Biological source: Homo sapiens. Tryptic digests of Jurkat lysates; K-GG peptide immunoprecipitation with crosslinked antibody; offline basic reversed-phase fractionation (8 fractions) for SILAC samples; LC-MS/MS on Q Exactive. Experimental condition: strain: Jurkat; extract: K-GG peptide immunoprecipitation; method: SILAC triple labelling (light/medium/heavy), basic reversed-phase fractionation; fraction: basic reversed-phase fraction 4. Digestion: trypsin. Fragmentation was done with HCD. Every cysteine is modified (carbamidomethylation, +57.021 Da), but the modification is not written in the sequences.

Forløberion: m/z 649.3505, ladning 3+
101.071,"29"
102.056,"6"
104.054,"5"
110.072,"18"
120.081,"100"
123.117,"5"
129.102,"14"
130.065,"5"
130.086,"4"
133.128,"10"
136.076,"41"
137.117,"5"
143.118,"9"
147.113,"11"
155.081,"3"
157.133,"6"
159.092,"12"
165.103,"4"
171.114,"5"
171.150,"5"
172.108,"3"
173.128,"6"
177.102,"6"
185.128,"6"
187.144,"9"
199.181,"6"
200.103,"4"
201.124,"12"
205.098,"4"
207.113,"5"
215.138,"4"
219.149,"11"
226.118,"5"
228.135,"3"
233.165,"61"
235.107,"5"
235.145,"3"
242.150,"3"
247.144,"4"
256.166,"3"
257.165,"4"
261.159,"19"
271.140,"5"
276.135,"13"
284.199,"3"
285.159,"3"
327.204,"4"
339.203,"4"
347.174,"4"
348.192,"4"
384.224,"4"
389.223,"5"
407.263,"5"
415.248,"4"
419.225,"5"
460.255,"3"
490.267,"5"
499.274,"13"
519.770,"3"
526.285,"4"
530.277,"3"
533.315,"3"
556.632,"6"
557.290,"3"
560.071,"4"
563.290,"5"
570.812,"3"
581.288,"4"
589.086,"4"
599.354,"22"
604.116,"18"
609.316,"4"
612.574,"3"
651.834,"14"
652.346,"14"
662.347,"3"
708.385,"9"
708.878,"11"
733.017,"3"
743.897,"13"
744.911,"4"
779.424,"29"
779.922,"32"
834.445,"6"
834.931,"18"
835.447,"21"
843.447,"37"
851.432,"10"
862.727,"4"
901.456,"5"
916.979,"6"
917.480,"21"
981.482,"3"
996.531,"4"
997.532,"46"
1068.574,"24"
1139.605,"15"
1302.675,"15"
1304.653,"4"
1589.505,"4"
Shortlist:
* IFQAALYAAPYKSDFLK, probability 0.99
Modifications: none | Precursor error: -2.7 ppm | Cleavages seen: 12 of 16 | Source protein: Glycolipid transfer protein (GLTP, Q9NZD2) | Location: 147-163
Fragment annotation: 120.08 is Imm-F, 233.17 is a2, 997.53 is y8, 136.08 is Imm-Y, 843.45 is y15(2+), 779.92 is y14(2+)+i, 779.42 is y14(2+), 101.07 is Imm-Q, 1068.57 is y9, 261.16 is b2, 834.93 is b15-H2O(2+), 1139.61 is y10, 1302.68 is y11, 129.10 is y1-H2O, 651.83 is y11(2+), 276.14 is internal FQ, 743.90 is y13(2+), 499.27 is y8(2+), 147.11 is y1, 708.39 is y12(2+), 916.98 is y16(2+), 185.13 is internal AL, 157.13 is internal AL-CO, 834.45 is y15-H2O(2+), 419.23 is internal AALY, 490.27 is y8-H2O(2+), 389.22 is b3, 235.11 is internal YA, 271.14 is internal QAA, 207.11 is internal YA-CO, 407.26 is y3, 130.09 is y1-NH3, 200.10 is internal QA, 526.29 is y9-NH3(2+), 609.32 is y5, 348.19 is internal ALY, 384.22 is internal QAAL, 172.11 is internal QA-CO, 256.17 is internal AAL, 460.26 is b4